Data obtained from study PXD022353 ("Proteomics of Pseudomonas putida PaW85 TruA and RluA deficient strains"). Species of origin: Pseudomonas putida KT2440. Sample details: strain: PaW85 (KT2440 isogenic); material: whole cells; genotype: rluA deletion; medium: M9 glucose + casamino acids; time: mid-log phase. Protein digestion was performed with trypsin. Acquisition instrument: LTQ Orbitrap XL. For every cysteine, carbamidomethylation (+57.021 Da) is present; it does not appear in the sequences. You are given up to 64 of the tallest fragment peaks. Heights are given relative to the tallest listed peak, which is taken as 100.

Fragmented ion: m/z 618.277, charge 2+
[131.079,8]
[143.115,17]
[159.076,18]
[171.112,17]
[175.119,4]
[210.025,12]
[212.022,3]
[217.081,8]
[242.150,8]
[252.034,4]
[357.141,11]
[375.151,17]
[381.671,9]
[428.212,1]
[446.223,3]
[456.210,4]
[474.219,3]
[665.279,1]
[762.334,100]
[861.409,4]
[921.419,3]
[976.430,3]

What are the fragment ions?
[(175.119, "y1 +R"), (665.279, "y5"), (762.334, "y6 +P"), (381.671, "y6(2+)"), (861.409, "y7 +V"), (976.430, "y8 +D"), (159.076, "b2 +SA"), (375.151, "b4 +TD"), (474.219, "b5 +V"), (357.141, "b4-H2O"), (456.210, "b5-H2O"), (131.079, "a2"), (446.223, "a5"), (217.081, "int TD")]

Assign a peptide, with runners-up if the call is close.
{"SATDVPGCSWR": 0.99}

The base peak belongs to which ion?
What appears at m/z 762.334 is y6, namely the last 6 residues (PGCSWR), charge 1+.

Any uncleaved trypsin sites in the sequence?
No.

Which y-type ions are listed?
y1, y5, y6, y7 and y8.